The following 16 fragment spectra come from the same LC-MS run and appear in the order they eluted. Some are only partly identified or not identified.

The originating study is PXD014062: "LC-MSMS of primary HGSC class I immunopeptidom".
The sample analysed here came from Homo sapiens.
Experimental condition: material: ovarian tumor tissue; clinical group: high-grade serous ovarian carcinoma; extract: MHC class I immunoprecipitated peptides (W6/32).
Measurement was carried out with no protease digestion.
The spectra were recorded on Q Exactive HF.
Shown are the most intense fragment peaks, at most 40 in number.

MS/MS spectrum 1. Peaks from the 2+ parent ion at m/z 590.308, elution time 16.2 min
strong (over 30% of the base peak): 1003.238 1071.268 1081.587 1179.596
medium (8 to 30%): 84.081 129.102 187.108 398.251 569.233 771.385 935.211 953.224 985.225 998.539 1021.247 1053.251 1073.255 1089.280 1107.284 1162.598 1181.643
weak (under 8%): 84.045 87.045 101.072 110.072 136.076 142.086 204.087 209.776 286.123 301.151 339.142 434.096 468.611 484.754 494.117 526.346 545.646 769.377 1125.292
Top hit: RIQKQQESY
Probability: 25%
Measured neutral mass: 1178.601 Da
Peak labels:
- 84.045: immonium E-H2O
- 84.081: immonium K-NH3
- 101.072: immonium Q
- 136.076: immonium Y
- 398.251: b3
- 526.346: b4
- 998.539: b8

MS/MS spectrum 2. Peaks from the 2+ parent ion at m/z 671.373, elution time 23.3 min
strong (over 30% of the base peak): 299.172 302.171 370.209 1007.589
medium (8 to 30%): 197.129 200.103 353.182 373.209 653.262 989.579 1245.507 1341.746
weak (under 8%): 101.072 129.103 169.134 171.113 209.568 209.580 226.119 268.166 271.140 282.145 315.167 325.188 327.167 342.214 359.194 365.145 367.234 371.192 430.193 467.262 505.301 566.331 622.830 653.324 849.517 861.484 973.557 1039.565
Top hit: unknown
Measured neutral mass: 1340.731 Da

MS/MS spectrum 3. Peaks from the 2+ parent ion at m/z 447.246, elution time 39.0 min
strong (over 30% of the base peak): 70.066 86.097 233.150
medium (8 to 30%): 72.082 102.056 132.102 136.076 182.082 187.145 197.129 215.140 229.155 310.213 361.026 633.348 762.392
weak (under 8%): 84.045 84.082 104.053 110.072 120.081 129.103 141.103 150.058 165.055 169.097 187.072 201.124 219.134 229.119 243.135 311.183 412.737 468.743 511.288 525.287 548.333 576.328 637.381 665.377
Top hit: GPRPPAGEL
Probability: 85%
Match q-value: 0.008 | Measured neutral mass: 892.477 Da
Peak labels:
- 70.066: immonium P
- 84.045: immonium E-H2O
- 86.097: immonium L/I
- 102.056: immonium E
- 132.102: y1
- 141.103: int(PA-CO)
- 169.097: int(PA)
- 187.072: int(GE)
- 243.135: y2-H2O
- 311.183: b3
- 548.333: a6
- 576.328: b6
- 633.348: b7
- 762.392: b8

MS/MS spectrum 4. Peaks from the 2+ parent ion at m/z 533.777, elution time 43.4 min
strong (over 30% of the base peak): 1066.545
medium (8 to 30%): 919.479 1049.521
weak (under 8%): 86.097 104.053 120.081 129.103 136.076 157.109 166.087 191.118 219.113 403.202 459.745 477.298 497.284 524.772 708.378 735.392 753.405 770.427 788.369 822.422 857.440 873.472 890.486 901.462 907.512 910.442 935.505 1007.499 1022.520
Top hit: RPPPAPPGMF
Probability: 50%
Could also be: FPLSWRNF, 10%
Measured neutral mass: 1065.539 Da
Peak labels under the best match:
- 104.053: immonium M
- 120.081: immonium F
- 166.087: y1
- 524.772: prec-H2O++
- 753.405: b8-NH3
- 770.427: b8
- 873.472: a9
- 901.462: b9
- 910.442: y9
- 1066.545: prec

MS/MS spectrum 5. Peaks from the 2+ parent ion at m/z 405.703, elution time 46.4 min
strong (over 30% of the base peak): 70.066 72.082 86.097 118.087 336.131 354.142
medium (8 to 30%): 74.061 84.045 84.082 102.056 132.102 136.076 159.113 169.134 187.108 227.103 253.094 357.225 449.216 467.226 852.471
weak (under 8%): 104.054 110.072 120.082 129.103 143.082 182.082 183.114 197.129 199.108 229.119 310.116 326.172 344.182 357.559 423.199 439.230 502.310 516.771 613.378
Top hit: TPPGGGPDL
Probability: 60%
Could also be: DHTIPEV, 5%
Measured neutral mass: 809.391 Da
Peak labels under the best match:
- 70.066: immonium P
- 74.061: a1
- 86.097: immonium L/I
- 132.102: y1
- 199.108: b2
- 229.119: y2-H2O
- 326.172: y3-H2O
- 344.182: y3
- 439.230: a6
- 449.216: b6-H2O
- 467.226: b6

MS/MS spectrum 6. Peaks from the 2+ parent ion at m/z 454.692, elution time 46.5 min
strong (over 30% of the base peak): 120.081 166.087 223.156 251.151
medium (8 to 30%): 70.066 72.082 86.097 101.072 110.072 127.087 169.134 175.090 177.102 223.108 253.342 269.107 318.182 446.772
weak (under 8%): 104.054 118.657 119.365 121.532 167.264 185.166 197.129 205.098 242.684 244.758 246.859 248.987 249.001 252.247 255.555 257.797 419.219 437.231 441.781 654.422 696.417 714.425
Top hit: no reliable match
Measured neutral mass: 907.369 Da

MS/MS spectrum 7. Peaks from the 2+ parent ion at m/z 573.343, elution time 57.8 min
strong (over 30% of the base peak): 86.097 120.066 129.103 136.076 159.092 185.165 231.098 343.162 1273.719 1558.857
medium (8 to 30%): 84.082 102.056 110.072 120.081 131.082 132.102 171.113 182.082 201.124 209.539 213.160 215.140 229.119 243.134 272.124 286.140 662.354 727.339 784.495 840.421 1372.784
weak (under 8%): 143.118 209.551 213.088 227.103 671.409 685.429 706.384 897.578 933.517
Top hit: VLTSKAAILET
Probability: 90%
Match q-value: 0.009 | Measured neutral mass: 1144.671 Da
Peak labels:
- 84.082: immonium K-NH3
- 86.097: immonium L/I
- 102.056: y1-H2O
- 120.066: y1
- 185.165: a2
- 213.160: b2
- 231.098: y2-H2O
- 671.409: b7
- 784.495: b8
- 897.578: b9

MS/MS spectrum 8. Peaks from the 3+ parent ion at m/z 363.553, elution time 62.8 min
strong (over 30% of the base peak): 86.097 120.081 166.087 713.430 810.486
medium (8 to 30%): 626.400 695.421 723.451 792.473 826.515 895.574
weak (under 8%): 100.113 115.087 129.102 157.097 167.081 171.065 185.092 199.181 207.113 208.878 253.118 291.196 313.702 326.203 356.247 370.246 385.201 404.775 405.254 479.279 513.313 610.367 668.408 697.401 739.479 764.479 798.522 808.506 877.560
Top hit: GVLSRLPSLF
Probability: 95%
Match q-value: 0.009 | Measured neutral mass: 1087.637 Da
Peak labels:
- 86.097: immonium L/I
- 120.081: immonium F
- 129.102: a2
- 157.097: b2
- 166.087: y1
- 167.081: int(PS-H2O)
- 185.092: int(PS)
- 313.702: b6++
- 513.313: b5
- 626.400: b6
- 723.451: b7
- 792.473: b8-H2O
- 810.486: b8

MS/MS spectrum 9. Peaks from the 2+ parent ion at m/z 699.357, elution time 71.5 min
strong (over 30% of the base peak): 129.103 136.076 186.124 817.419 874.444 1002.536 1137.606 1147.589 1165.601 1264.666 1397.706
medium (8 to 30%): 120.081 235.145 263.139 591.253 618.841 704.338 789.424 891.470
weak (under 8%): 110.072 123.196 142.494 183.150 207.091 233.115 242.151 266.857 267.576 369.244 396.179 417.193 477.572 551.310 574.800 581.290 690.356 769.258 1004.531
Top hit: FRDGDILGKYVD
Probability: 98%
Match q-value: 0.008 | Measured neutral mass: 1396.699 Da
Peak labels:
- 120.081: immonium F
- 136.076: immonium Y
- 186.124: int(GK)
- 233.115: y2
- 235.145: int(YV-CO)
- 263.139: int(YV)
- 396.179: y3
- 574.800: b10-NH3++
- 581.290: y5
- 591.253: b5
- 690.356: prec-H2O++
- 704.338: b6
- 789.424: a7
- 817.419: b7
- 874.444: b8
- 1002.536: b9
- 1137.606: a10
- 1147.589: b10-H2O
- 1165.601: b10
- 1264.666: b11
- 1397.706: prec

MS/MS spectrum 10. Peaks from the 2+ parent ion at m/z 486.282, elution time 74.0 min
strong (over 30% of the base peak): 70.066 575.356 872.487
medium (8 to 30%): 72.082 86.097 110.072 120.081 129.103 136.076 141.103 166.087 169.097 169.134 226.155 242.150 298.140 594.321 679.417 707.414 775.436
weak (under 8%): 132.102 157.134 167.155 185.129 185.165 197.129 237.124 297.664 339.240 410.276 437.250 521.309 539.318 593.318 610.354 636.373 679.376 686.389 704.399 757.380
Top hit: VPATVAAFPV
Probability: 90%
Could also be: VPAEPKLAF, 5%
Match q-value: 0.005 | Measured neutral mass: 970.549 Da
Peak labels under the best match:
- 70.066: immonium P
- 72.082: immonium V
- 120.081: immonium F
- 141.103: int(PA-CO)
- 169.097: int(PA)
- 169.134: a2
- 197.129: b2
- 242.150: int(VAA)
- 521.309: b6-H2O
- 539.318: b6
- 610.354: b7
- 686.389: y7-H2O
- 704.399: y7
- 775.436: y8
- 872.487: y9

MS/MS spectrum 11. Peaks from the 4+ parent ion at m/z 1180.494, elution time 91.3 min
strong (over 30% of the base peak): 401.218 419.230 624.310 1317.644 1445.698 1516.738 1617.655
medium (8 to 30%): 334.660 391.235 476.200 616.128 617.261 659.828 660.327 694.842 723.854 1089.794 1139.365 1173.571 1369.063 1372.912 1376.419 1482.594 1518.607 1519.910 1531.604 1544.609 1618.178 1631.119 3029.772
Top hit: unknown
Measured neutral mass: 4717.947 Da

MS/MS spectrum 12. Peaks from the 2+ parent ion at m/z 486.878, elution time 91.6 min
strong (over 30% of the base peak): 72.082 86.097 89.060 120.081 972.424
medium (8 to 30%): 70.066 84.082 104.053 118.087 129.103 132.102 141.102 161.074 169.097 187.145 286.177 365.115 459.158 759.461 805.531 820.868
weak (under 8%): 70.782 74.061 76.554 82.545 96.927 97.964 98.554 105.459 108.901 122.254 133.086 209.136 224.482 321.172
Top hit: not identified
Measured neutral mass: 971.741 Da

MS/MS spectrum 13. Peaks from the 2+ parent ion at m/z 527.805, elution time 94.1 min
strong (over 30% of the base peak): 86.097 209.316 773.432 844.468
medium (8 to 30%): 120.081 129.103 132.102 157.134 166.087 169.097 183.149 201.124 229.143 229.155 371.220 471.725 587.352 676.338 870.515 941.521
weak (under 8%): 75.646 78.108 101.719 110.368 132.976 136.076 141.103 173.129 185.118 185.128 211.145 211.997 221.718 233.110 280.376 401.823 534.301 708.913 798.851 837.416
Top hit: LPAWIREGL
Probability: 95%
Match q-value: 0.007 | Measured neutral mass: 1053.595 Da
Peak labels:
- 86.097: immonium L/I
- 132.102: y1
- 141.103: int(PA-CO)
- 169.097: int(PA)
- 183.149: a2
- 211.145: b2
- 587.352: y5
- 773.432: y6
- 844.468: y7
- 941.521: y8

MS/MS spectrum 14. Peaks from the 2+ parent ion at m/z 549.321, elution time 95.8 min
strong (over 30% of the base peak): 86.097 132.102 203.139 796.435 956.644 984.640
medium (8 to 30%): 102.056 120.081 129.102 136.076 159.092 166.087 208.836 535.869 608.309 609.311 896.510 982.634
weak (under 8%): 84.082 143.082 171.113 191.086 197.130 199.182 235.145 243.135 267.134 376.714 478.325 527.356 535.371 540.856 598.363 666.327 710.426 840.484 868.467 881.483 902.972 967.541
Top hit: no reliable match
Measured neutral mass: 1096.627 Da

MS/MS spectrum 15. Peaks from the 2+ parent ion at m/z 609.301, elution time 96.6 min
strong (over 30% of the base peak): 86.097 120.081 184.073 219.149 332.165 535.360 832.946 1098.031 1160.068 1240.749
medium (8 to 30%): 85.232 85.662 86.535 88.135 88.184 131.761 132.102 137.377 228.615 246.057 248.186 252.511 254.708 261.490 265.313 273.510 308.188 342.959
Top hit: no reliable match
Measured neutral mass: 1216.587 Da

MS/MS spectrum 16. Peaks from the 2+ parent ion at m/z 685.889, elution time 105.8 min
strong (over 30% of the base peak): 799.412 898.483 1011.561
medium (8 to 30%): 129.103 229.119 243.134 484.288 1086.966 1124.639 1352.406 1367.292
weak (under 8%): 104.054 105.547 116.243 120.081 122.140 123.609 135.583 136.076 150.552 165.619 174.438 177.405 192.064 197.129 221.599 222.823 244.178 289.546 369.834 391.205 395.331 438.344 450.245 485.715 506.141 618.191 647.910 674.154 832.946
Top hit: none found
Measured neutral mass: 1369.763 Da